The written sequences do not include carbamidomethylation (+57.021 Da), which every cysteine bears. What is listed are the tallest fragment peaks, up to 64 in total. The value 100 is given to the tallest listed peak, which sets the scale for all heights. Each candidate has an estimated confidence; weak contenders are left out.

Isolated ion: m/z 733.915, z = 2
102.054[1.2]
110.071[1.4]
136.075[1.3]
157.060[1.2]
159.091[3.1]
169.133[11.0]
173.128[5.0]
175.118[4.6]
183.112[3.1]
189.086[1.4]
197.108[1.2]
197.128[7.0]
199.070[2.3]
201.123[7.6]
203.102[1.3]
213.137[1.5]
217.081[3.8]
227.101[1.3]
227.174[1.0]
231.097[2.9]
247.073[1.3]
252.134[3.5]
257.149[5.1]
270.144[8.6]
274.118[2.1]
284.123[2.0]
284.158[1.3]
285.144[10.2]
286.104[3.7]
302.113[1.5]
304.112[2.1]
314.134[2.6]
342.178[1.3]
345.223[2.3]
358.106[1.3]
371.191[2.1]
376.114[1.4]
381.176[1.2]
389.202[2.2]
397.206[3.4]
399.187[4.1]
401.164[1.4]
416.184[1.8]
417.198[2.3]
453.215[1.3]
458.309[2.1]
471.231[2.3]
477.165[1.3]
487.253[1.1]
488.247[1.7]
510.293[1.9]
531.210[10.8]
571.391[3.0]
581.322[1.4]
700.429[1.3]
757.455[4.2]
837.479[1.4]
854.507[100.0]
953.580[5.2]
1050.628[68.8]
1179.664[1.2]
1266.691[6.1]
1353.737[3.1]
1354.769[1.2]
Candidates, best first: {"ISSEPVPGEIIAVR": "99%"}
Modifications: none; Calculated mass: 1465.8140 Da; Share of listed intensity explained: 80%; Order taken from the database: A12-V13
Peak identities: 102.054 E immonium | 169.133 internal-PV-CO | 173.128 a2 | 175.118 y1 | 183.112 b2-H2O | 189.086 internal-SE-CO | 197.128 internal-PV | 199.070 internal-SE-H2O | 201.123 b2 | 217.081 internal-SE | 227.101 internal-EP | 227.174 internal-II | 270.144 b3-H2O | 284.123 internal-PGE | 286.104 internal-SSE-H2O | 304.112 internal-SSE | 314.134 internal-SEP | 345.223 y3 | 389.202 a4 | 397.206 internal-PGEI | 399.187 b4-H2O | 401.164 internal-SSEP | 417.198 b4 | 458.309 y4 | 510.293 internal-PGEII | 571.391 y5 | 700.429 y6 | 757.455 y7 | 837.479 y8-NH3 | 854.507 y8 | 953.580 y9 | 1050.628 y10 | 1179.664 y11 | 1266.691 y12 | 1353.737 y13

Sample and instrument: Enzymatic digestion was performed using trypsin. Spectra from Orbitrap Fusion Lumos.